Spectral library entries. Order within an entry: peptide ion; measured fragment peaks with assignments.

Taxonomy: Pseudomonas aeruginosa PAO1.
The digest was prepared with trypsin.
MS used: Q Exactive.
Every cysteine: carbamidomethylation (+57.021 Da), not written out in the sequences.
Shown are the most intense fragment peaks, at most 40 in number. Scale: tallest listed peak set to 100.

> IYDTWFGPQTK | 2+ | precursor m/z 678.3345
```text
> [159.0918,26] <immonium W>
> [175.1185,7]
> [201.0871,9]
> [201.1235,6]
> [217.0823,11] <internal DT>
> [226.1182,10] <internal PQ>
> [229.1194,6]
> [248.1599,11] <y2>
> [249.1593,100] <a2>
> [277.1546,25] <b2>
> [279.0966,7] <internal YD>
> [288.1346,6] <internal TW>
> [304.1614,7]
> [327.1664,8] <internal PQT>
> [362.1335,8]
> [384.1883,12] <internal GPQT>
> [385.1498,10]
> [392.1801,18] <b3>
> [473.2680,43] <y4>
> [474.2773,8]
> [512.2837,9] <y5-H2O>
> [530.2932,94] <y5>
> [586.8033,8]
> [633.3290,9]
> [783.4366,21]
> [863.4391,28] <y7>
> [927.5036,20]
> [964.4894,29] <y8>
> [1079.5048,61] <y9>
> [1080.5259,42]
> [1242.5682,23] <y10>
```
Posterior probability: 99%

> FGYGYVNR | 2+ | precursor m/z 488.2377
```text
> [155.0813,10]
> [158.0927,3] <y1-NH3>
> [175.1186,17] <y1>
> [177.1019,19] <a2>
> [183.1136,3]
> [183.1494,3]
> [185.1652,3]
> [193.0967,14] <internal GY-CO>
> [201.0873,3]
> [201.1223,5]
> [205.0968,21] <b2>
> [221.0916,12] <internal GY>
> [229.1185,3]
> [235.1444,3]
> [246.1807,6]
> [255.1092,4]
> [260.1957,4]
> [272.1345,14] <y2-NH3>
> [278.1130,4] <internal GYG>
> [289.1611,10] <y2>
> [323.1407,4]
> [354.1795,3]
> [371.1996,5] <y3-NH3>
> [384.1557,5] <internal YGY>
> [388.2296,23] <y3>
> [405.6993,3]
> [413.1834,4]
> [425.1835,3] <b4>
> [460.2753,4]
> [479.2328,3] <prec-H2O^2>
> [551.2923,24] <y4>
> [559.3407,3]
> [591.2884,5] <y5-NH3>
> [608.3133,100] <y5>
> [745.4105,4]
> [764.3688,5]
> [771.3757,40] <y6>
> [811.3768,4] <y7-NH3>
> [828.3981,64] <y7>
> [860.4349,5]
```
Posterior probability: 99%

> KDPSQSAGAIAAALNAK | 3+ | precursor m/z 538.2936
```text
> [157.0964,18]
> [157.1333,13] <internal AI-CO>
> [169.1334,16]
> [173.0915,18]
> [175.1188,15]
> [185.1285,15] <internal AI>
> [201.1227,20] <y2-NH3>
> [214.1185,20] <internal AAA>
> [218.1490,17] <y2>
> [228.1340,12] <internal LN>
> [229.1178,14]
> [240.1334,17]
> [242.1498,16] <internal GAI>
> [258.1441,11]
> [260.1960,17]
> [299.1714,17] <internal ALN>
> [313.1498,18] <b6-H2O^2>
> [315.1659,17] <y3-NH3>
> [332.1920,38] <y3>
> [370.2093,11] <internal AALN>
> [386.1829,11] <b8^2>
> [445.2794,22] <y4>
> [506.2624,20]
> [516.3122,51] <y5>
> [554.3402,33]
> [587.3516,85] <y6>
> [634.3190,13]
> [643.3009,11] <b6>
> [658.3862,100] <y7>
> [724.3442,13]
> [726.4206,19]
> [747.4036,39]
> [771.3521,38] <b8>
> [771.4743,12] <y8>
> [772.3651,13]
> [790.3875,16]
> [818.4420,17]
> [842.3975,81] <b9>
> [919.4861,24]
> [955.4814,16] <b10>
```
Posterior probability: 99%